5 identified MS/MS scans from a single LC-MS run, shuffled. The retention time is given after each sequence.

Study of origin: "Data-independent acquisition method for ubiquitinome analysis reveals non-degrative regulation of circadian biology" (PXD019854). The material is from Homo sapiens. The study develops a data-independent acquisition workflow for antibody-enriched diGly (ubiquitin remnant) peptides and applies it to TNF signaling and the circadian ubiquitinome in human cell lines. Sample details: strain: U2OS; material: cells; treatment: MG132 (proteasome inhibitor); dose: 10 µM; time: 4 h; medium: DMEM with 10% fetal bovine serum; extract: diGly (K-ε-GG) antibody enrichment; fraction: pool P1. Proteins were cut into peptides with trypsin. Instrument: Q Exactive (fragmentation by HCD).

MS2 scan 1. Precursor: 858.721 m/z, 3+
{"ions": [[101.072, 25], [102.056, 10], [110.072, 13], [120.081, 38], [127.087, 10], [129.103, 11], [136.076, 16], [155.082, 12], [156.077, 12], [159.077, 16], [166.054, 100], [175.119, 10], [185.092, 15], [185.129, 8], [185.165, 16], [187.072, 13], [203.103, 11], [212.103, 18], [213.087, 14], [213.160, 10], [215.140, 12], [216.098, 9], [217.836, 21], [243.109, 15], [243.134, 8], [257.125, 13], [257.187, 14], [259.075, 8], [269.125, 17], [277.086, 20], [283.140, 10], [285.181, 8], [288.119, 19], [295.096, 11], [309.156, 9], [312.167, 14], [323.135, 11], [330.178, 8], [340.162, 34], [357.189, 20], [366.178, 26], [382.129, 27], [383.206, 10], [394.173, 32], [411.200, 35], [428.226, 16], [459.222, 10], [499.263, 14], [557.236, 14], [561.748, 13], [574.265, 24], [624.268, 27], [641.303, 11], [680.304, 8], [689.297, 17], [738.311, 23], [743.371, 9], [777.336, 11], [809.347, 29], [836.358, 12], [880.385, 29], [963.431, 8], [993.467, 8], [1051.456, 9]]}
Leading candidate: GPNAAYDFSQAATTGELAANK(+114.04)SEM(+15.99)
Match probability: 0.99
Lower-ranked matches: none found
Annotated peaks: imm. Q 101.072, imm. E 102.056, imm. F 120.081, a_2 127.087, imm. Y 136.076, b_2 155.082, internal-TG 159.077, y_1 166.054, internal-TT-H2O 185.092, internal-LA 185.129, internal-GE 187.072, internal-TT 203.103, internal-PN 212.103, internal-EL-CO 215.140, internal-SQ 216.098, internal-EL 243.134, internal-NAA 257.125, b_3 269.125, y_2-H2O 277.086, internal-PNA 283.140, internal-TGE 288.119, y_2 295.096, a_4 312.167, b_4-NH3 323.135, internal-K(+114.04)S 330.178, b_4 340.162, internal-NK(+114.04) 357.189, y_3 382.129, a_5 383.206, b_5-NH3 394.173, b_5 411.200, internal-ANK(+114.04) 428.226, internal-K(+114.04)SE 459.222, internal-AANK(+114.04) 499.263, b_6-NH3 557.236, b_6 574.265, y_4 624.268, b_7 689.297, y_5 738.311, y_6 809.347, b_8 836.358, y_7 880.385, y_8 993.467, b_10 1051.456
RT (min): 70.3

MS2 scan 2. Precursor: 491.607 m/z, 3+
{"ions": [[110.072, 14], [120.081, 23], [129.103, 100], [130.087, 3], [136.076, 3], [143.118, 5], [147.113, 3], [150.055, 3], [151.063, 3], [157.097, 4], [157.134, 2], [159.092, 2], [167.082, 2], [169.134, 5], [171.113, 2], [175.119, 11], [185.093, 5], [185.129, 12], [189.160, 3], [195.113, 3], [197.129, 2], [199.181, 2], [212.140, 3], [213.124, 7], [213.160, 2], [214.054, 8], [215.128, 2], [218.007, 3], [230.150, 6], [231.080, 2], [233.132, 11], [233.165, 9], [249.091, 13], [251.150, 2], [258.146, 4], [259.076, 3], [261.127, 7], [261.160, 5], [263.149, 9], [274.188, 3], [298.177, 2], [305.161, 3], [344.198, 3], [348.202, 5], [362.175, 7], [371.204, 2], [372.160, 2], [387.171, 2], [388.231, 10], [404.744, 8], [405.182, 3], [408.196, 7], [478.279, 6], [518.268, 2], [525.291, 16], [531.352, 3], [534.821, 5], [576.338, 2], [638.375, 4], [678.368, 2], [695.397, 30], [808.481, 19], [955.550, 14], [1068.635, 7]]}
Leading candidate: (+57.02)-VTM(+15.99)LFLGLHNVR
Match probability: 0.85
Lower-ranked matches: none found
Annotated peaks: imm. H 110.072, imm. F 120.081, a_1 129.103, internal-LG-CO 143.118, b_1 157.097, internal-LG 171.113, y_1 175.119, a_2 230.150, internal-TM(+15.99)-H2O 231.080, internal-M(+15.99)L-CO 233.132, internal-LF-CO 233.165, internal-TM(+15.99) 249.091, internal-LH 251.150, b_2 258.146, internal-M(+15.99)L 261.127, internal-LF 261.160, y_4 2+ 263.149, y_2 274.188, y_6 2+ 348.202, internal-TM(+15.99)L 362.175, y_3-NH3 371.204, b_3-H2O 387.171, y_3 388.231, y_7 2+ 404.744, b_3 405.182, internal-M(+15.99)LF 408.196, y_8 2+ 478.279, b_4 518.268, y_4 525.291, y_9 2+ 534.821, y_5 638.375, y_6-NH3 678.368, y_6 695.397, y_7 808.481, y_8 955.550, y_9 1068.635
RT (min): 75.7

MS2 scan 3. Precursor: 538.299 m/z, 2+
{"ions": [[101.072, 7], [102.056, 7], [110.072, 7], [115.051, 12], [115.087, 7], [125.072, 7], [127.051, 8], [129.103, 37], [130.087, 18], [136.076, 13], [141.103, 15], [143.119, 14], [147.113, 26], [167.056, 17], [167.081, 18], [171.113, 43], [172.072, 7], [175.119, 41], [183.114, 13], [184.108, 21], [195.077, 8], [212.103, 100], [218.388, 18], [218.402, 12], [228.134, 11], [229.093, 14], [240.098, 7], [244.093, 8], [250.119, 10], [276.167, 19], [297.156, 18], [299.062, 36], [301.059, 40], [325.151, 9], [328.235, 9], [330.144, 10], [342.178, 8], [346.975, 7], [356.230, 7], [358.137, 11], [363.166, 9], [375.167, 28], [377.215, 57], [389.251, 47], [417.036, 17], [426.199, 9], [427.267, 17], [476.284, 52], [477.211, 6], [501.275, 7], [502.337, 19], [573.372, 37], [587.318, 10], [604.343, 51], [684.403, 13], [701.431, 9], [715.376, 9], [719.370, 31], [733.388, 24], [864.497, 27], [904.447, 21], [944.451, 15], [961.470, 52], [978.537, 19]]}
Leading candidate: PNYQALK(+114.04)K
Match probability: 0.99
Lower-ranked matches: none found
Annotated peaks: imm. Q 101.072, y_1-H2O 129.103, y_1-NH3 130.087, imm. Y 136.076, y_1 147.113, a_2 184.108, b_2-NH3 195.077, b_2 212.103, b_3-NH3 358.137, internal-YQA 363.166, b_3 375.167, y_2 389.251, internal-ALK(+114.04) 427.267, internal-NYQA 477.211, y_3 502.337, y_4 573.372, y_5-NH3 684.403, y_5 701.431, y_6 864.497, y_7 978.537
RT (min): 19.5

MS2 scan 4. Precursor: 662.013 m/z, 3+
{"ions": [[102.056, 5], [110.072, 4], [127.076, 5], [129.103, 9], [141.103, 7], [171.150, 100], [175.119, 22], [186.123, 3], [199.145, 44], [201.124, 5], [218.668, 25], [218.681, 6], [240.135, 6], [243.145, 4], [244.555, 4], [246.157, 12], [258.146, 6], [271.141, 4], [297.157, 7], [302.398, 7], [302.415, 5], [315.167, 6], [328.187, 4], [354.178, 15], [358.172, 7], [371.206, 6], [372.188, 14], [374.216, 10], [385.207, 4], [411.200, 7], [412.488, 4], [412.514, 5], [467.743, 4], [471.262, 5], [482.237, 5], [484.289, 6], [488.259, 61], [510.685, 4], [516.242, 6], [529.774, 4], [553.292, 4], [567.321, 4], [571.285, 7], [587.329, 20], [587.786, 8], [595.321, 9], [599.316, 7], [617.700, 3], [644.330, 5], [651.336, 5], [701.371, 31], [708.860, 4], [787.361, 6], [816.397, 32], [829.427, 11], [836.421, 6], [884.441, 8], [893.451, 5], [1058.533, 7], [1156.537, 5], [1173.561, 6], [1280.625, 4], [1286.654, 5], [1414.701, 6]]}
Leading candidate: VVEK(+114.04)GAIDK(+114.04)DNVNQAR
Match probability: 0.90
Lower-ranked matches: none found
Annotated peaks: imm. E 102.056, a_2 171.150, y_1 175.119, b_2 199.145, y_2 246.157, b_3 328.187, internal-EK(+114.04)-H2O 354.178, internal-DK(+114.04) 358.172, internal-K(+114.04)GA 371.206, internal-EK(+114.04) 372.188, y_3 374.216, internal-K(+114.04)GAI 484.289, y_4 488.259, y_8 2+ 529.774, internal-K(+114.04)DNV 571.285, y_5 587.329, y_6 701.371, y_7 816.397, y_14-H2O 2+ 884.441, y_14 2+ 893.451, y_8 1058.533, y_9-NH3 1156.537, y_9 1173.561, y_10 1286.654, y_12 1414.701
RT (min): 26.1

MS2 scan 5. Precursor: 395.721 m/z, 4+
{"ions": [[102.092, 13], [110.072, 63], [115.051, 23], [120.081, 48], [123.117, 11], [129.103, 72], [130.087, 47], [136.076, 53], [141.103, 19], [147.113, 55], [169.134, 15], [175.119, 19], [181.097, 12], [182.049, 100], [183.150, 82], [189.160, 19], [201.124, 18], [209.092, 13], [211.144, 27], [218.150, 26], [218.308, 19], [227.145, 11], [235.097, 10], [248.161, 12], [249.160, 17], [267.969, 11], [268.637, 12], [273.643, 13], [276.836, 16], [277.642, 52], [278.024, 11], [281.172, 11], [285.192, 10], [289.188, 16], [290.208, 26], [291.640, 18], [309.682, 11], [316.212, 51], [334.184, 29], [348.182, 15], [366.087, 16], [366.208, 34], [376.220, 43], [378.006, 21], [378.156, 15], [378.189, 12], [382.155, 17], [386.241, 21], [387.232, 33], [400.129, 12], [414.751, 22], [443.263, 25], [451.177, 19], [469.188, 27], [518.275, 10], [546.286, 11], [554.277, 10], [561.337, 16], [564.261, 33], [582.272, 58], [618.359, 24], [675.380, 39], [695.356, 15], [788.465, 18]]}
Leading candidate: PM(+15.99)HSLIPLGK(+114.04)SAAK
Match probability: 0.95
Lower-ranked matches: none found
Annotated peaks: imm. H 110.072, y_1-H2O 129.103, y_1-NH3 130.087, y_1 147.113, b_2-CH4SO 181.097, y_2-NH3 201.124, y_2 218.150, b_4 2+ 235.097, y_3 289.188, b_5 2+ 291.640, y_5 2+ 309.682, b_6 2+ 348.182, y_4 376.220, b_3 382.155, y_8 2+ 443.263, b_4-H2O 451.177, b_4 469.188, b_5-CH4SO 518.275, a_5 554.277, b_5-H2O 564.261, b_5 582.272, y_5 618.359, y_6 675.380, b_6 695.356, y_7 788.465
RT (min): 44.7